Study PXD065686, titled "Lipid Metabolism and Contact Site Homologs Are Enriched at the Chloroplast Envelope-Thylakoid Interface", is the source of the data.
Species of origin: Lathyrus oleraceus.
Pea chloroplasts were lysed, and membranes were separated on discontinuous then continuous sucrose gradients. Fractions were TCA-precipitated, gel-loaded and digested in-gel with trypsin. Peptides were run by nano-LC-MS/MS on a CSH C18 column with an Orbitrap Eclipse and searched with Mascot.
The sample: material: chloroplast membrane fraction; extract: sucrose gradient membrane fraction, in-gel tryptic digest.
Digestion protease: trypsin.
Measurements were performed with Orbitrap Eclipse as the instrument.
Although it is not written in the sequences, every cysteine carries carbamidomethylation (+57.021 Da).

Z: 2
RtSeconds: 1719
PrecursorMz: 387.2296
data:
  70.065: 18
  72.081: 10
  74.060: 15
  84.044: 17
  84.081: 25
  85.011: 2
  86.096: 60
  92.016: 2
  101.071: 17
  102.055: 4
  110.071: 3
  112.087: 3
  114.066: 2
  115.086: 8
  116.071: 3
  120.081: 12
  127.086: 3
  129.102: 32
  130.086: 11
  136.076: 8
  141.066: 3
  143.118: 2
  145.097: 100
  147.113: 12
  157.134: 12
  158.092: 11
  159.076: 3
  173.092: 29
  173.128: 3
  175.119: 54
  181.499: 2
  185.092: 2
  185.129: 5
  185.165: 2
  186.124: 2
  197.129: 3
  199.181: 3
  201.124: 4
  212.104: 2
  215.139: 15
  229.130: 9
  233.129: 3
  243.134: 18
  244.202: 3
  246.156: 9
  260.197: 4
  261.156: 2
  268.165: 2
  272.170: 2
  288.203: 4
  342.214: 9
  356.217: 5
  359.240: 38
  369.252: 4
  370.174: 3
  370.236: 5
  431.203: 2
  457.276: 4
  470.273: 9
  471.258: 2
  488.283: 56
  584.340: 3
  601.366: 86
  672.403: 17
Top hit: TALELAR
Certainty: 0.99
Alternatives: none
Formula: C33H60N10O11 | Mass error: +0.4 ppm | Bond coverage: 6 of 6 | Taxon: Pisum sativum | Order not shown by the fragments: none
Peaks accounted for:
145.097  a2
601.366  y5
86.096  imm L/I
488.283  y4
175.119  y1
359.240  y3
173.092  b2
243.134  int LE
672.403  y6
84.044  imm E-H2O
74.060  a1
215.139  int LE-CO
157.134  int AL-CO
158.092  y1-NH3
229.130  y2-NH3
246.156  y2
342.214  y3-NH3
470.273  y4-H2O
185.129  int AL
356.217  int LEL
102.055  imm E
112.087  imm R-NH3
584.340  y5-NH3
471.258  y4-NH3
268.165  b3-H2O